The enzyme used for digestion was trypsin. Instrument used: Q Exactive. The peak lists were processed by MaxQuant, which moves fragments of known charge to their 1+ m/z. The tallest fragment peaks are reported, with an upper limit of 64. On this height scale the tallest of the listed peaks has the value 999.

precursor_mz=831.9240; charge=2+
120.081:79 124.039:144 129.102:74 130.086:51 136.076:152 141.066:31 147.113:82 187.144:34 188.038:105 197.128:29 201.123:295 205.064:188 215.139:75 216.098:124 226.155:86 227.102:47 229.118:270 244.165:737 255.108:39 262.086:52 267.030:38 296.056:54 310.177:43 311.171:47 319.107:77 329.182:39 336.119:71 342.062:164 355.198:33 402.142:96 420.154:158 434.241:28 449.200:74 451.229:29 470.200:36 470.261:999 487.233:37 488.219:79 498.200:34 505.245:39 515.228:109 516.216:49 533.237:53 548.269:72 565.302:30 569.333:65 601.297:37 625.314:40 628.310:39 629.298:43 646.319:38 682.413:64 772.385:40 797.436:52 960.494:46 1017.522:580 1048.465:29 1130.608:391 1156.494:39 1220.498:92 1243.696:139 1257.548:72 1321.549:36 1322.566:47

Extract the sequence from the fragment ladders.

The neutral mass calculated from the precursor m/z 831.9240 and charge 2+ is 1661.833 Da.

Here is the y series, read from the C-terminus and starting from water plus a proton (19.018):
y1 147.113: +128.095 = K
y2 244.165: +97.052 = P
y4 470.261: +226.096 = a gap that fits E + P (order open)
y5 569.333: +99.072 = V
y6 682.413: +113.080 = L/I
y7 797.436: +115.023 = D
y8 960.494: +163.058 = Y
y9 1017.522: +57.028 = G
y10 1130.608: +113.086 = L/I
y11 1243.696: +113.088 = L/I
Between the last y ion and the whole peptide (MH+): 419.14 = an open gap

From a start of one proton (1.007), the b ions read from the N-terminal end:
b2 205.064: +204.057 = a gap that fits G + M(+15.99) (order open)
b3 319.107: +114.043 = N
b4 420.154: +101.047 = T
b5 533.237: +113.083 = L/I
b6 646.319: +113.082 = L/I

These singly charged ions give only part of the sequence: [204.057 Da]NTLLGYDLV[226.096 Da]PK. L stands for leucine or isoleucine, which have the same mass.

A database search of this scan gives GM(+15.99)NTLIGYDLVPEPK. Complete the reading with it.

204.057: GM(+15.99), 204.057 by calculation
226.096: PE, 226.095 by calculation
Whole peptide: calculated 1661.833 Da, measured 1661.833.

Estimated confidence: 99%
Explained peaks: 129.10 (y1-H2O), 130.09 (y1-NH3), 136.08 (immonium Y), 141.07 (b2-CH4SO), 147.11 (y1), 187.14 (TL-CO internal), 197.13 (VP internal), 201.12 (DL-CO internal), 205.06 (b2), 215.14 (TL internal), 216.10 (NT internal), 226.16 (y2-H2O), 227.10 (PE internal), 229.12 (DL internal), 244.17 (y2), 255.11 (b3-CH4SO), 262.09 (M(+15.99)N internal), 311.17 (NTL-H2O internal), 319.11 (b3), 329.18 (NTL internal), 336.12 (GYD internal), 355.20 (y3-H2O), 402.14 (b4-H2O), 420.15 (b4), 449.20 (IGYD internal), 470.26 (y4), 505.25 (a5), 515.23 (b5-H2O), 516.22 (b5-NH3), 533.24 (b5), 569.33 (y5), 628.31 (b6-H2O), 629.30 (b6-NH3), 646.32 (b6), 682.41 (y6), 797.44 (y7), 960.49 (y8), 1017.52 (y9), 1130.61 (y10), 1243.70 (y11)